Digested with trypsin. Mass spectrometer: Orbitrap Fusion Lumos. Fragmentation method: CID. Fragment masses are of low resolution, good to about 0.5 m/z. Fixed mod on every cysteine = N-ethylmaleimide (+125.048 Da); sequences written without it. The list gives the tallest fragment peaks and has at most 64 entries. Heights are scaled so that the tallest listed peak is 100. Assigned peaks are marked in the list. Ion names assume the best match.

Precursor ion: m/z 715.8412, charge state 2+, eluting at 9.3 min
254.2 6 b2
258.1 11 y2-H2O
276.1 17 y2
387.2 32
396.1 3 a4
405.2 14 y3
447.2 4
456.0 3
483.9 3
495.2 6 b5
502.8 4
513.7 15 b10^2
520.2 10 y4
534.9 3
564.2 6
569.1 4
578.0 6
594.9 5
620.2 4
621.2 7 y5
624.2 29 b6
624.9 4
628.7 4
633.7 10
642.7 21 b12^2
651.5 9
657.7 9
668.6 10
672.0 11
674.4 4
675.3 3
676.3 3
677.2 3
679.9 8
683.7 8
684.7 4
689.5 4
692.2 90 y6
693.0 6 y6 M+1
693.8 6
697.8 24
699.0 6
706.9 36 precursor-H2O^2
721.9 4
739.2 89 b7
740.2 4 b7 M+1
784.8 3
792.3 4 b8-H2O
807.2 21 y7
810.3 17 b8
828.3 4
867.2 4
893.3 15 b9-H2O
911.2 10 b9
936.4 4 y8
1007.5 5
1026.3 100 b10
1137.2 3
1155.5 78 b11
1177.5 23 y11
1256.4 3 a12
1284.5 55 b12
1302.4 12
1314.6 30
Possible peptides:
1. PRGLAEDATDEEK - 99%
Modified residues: none
Calculated monoisotopic mass: 1429.6685 Da
Mass error: -0.5 ppm
Intensity explained: 72%
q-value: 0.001
Neutral mass: 1429.668 Da
Order not fixed by the main ion series: P1-R2, G3-A5